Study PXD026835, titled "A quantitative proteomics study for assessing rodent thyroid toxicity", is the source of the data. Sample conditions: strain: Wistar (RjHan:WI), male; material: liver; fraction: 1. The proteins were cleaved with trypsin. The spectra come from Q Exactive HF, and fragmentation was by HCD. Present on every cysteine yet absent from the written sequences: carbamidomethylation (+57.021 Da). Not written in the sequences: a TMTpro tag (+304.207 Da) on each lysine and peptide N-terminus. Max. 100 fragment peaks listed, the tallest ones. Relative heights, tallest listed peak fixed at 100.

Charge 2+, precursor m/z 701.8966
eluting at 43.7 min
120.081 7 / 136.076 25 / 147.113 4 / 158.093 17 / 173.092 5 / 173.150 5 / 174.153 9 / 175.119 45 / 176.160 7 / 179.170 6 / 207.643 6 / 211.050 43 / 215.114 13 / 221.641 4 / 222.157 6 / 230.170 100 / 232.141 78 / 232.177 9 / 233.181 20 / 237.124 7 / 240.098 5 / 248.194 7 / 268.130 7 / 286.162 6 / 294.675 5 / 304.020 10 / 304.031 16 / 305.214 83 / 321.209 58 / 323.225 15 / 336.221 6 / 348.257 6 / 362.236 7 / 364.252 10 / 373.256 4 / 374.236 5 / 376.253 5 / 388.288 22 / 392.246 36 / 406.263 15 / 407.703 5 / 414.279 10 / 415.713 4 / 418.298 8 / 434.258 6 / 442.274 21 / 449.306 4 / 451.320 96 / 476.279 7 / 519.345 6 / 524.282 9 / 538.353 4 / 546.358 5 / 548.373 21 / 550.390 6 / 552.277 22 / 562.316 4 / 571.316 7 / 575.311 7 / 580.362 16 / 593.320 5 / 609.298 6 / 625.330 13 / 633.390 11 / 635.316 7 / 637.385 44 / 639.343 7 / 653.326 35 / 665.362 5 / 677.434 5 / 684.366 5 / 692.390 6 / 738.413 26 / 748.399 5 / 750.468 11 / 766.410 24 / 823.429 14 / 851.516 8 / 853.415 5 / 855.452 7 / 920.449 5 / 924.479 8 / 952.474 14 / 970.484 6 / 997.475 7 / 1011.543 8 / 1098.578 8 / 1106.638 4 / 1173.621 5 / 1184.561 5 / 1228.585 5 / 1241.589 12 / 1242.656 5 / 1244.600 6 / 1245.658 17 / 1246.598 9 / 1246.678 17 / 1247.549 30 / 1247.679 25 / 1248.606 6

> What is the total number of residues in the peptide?
Its length is 7 residues.

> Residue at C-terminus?
Lysine, i.e. K.

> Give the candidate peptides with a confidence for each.
SCTLGEK
Confidence: 0.99

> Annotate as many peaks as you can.
whole tag 305.214; a1 364.252; b1 392.246; y1 451.320; a2 524.282; b2 552.277; y2 580.362; a3 625.330; b3-H2O 635.316; y3 637.385; b3 653.326; a4 738.413; b4-H2O 748.399; y4 750.468; b4 766.410; b5 823.429; y5 851.516; a6 924.479; b6 952.474; y6 1011.543

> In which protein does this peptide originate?
Fatty acid-binding protein 5 (Fabp5, P55053), residues 66 to 72.

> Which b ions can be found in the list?
b1, b2, b3, b4, b5 and b6.

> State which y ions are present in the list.
y1, y2, y3, y4, y5 and y6.